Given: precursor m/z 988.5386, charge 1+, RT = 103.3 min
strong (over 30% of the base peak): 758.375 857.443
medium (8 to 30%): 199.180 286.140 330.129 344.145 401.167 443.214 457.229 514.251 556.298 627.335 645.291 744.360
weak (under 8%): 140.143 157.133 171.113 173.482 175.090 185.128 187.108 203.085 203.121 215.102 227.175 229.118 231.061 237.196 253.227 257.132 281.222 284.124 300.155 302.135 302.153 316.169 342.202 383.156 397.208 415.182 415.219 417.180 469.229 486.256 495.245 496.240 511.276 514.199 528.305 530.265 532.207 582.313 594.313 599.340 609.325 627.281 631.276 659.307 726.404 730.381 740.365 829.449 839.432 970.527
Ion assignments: 227.175 b2 | 342.202 b3 | 457.229 b4 | 556.298 b5 | 627.335 b6 | 758.375 b7 | 857.443 b8 | 744.360 y7-H2O | 609.325 b6-H2O | 740.365 b7-H2O | 839.432 b8-H2O | 199.180 a2 | 528.305 a5 | 599.340 a6 | 730.381 a7 | 829.449 a8 | 970.527 precursor-H2O | 171.113 int(VA) | 175.090 int(AM-CO) | 187.108 int(DV-CO) | 203.085 int(AM) | 215.102 int(DV) | 229.118 int(LD) | 231.061 int(DD) | 286.140 int(DVA) | 302.153 int(VAM) | 330.129 int(DDV) | 344.145 int(LDD) | 401.167 int(DDVA) | 417.180 int(DVAM) | 443.214 int(LDDV)
Possible identities: {"ILDDVAMVL": 0.99}
Mods: none
Mass error: +0.3 ppm
Intensity explained: 74%
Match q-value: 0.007
Protein: RNA-binding protein 25 (RBM25, P49756)
Location: 807-815
Protein's organism: Homo sapiens
Observed mass: 987.531 Da
Order taken from the database: none

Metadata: Taxon: Homo sapiens. Conditions of this sample: run type: fraction series; strain: SK-N-MC expressing HLA-A*02:01; material: cells; health: Ewing sarcoma; treatment: interferon gamma; dose: 100 IU/mL; time: 24 h; extract: HLA class I peptides (bb7.2 immunoprecipitation); fraction: 2. Sample preparation did not include digestion with a protease. The measurements used Orbitrap Fusion as the mass spectrometer and HCD for fragmentation.